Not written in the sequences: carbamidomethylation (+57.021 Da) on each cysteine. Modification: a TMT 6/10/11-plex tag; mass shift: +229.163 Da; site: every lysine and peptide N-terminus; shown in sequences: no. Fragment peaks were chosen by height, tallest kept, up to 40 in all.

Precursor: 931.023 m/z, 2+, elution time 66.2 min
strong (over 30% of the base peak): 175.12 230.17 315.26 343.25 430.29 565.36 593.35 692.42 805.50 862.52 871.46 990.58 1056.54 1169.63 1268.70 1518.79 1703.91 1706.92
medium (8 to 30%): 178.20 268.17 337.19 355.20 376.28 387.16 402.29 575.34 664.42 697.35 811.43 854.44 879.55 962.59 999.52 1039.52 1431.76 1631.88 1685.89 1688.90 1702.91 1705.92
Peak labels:
y1 +R: 175.12
y8: 871.46
y9 +Q: 999.52
y10 +G: 1056.54
y11 +L: 1169.63
y12 +V: 1268.70
y13 +Y: 1431.76
y14 +S: 1518.79
b1 +L: 343.25
b2 +S: 430.29
b3 +Y: 593.35
b4 +V: 692.42
b5 +L: 805.50
b6 +G: 862.52
b7 +Q: 990.58
y3-NH3: 387.16
y8-NH3: 854.44
y10-NH3: 1039.52
b3-H2O: 575.34
a1: 315.26
a2: 402.29
a3: 565.36
a4: 664.42
a7: 962.59
PGL internal: 268.17
PGLS internal: 355.20
intact tag: 230.17
Match: LSYVLGQPGLSLNDR
ID confidence: very high
Formula: C80[13C]4H138N21[15N]O25
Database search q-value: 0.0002
Taxon: Mus musculus
Observed mass: 1860.031 Da
Order not fixed by the main ion series: P8-D14

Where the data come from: The biological material was derived from Mus musculus. Sample details: run type: fraction series; material: liver; genotype: Hlcs floxed; time: 24 h fasted; tmt mix: eGFP-injected control and iCre-injected Hlcs liver knockout; fraction: 12. Cleavage enzyme: trypsin. MS/MS on Orbitrap Fusion Lumos, fragmentation by HCD.